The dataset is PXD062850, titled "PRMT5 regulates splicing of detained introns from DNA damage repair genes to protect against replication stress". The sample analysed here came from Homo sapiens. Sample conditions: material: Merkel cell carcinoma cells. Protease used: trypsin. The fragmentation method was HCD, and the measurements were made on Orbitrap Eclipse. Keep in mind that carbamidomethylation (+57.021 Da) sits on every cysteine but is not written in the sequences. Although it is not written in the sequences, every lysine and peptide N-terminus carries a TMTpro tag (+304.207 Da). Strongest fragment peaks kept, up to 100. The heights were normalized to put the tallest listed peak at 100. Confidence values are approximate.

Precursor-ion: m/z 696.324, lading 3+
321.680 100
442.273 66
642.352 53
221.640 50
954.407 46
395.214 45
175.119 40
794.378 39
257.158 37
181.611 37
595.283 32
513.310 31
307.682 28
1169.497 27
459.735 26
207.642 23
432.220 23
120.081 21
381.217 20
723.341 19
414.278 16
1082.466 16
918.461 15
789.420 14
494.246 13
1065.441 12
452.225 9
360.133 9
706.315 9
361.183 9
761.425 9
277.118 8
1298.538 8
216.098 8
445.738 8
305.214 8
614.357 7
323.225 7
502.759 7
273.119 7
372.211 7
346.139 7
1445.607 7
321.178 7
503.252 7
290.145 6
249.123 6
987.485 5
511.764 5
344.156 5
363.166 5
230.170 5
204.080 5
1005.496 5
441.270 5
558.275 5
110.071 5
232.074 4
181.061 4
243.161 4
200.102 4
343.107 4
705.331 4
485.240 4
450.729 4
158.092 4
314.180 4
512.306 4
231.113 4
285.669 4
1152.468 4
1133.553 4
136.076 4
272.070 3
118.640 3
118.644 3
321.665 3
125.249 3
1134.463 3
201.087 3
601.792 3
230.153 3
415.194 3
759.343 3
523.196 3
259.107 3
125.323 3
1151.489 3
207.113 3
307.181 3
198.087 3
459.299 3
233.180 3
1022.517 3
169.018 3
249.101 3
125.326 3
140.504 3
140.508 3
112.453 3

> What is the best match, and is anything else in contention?
- HAEFESQCAQYAADR [0.99]

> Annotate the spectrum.
321.680: b3(2+); 442.273: b1; 642.352: b3; 221.640: b1(2+); 954.407: y8; 395.214: b4(2+); 175.119: y1; 794.378: y7; 257.158: b2(2+); 595.283: y5; 513.310: b2; 1169.497: y10; 459.735: b5(2+); 432.220: y4; 120.081: immonium F; 723.341: y6; 414.278: a1; 1082.466: y9; 918.461: b5; 789.420: b4; 494.246: b6-18(2+); 1065.441: y9-17; 360.133: internal QCA; 706.315: y6-17; 361.183: y3; 761.425: a4; 277.118: internal EF; 1298.538: y11; 216.098: internal SQ; 305.214: intact tag; 614.357: a3; 273.119: y2-17; 1445.607: y12; 503.252: b6(2+); 290.145: y2; 249.123: internal EF-28; 987.485: b6-18; 344.156: y3-17; 363.166: internal AQY; 204.080: internal CA-28; 1005.496: b6; 558.275: b7-18(2+); 110.071: immonium H; 232.074: internal CA; 200.102: internal AQ; 705.331: y6-18; 450.729: b5-18(2+); 158.092: y1-17; 1152.468: y10-17; 1133.553: b7; 136.076: immonium Y; 201.087: internal AE; 415.194: y4-17; 523.196: internal CAQY; 259.107: internal EF-18; 1151.489: y10-18; 198.087: internal SQ-18

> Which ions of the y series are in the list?
y1, y2, y3, y4, y5, y6, y7, y8, y9, y10, y11 and y12.

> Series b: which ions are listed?
b1, b2, b3, b4, b5, b6 and b7.

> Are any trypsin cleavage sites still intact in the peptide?
No site was missed.

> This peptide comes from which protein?
Neurobeachin (NBEA, Q8NFP9), residues 2000 to 2014.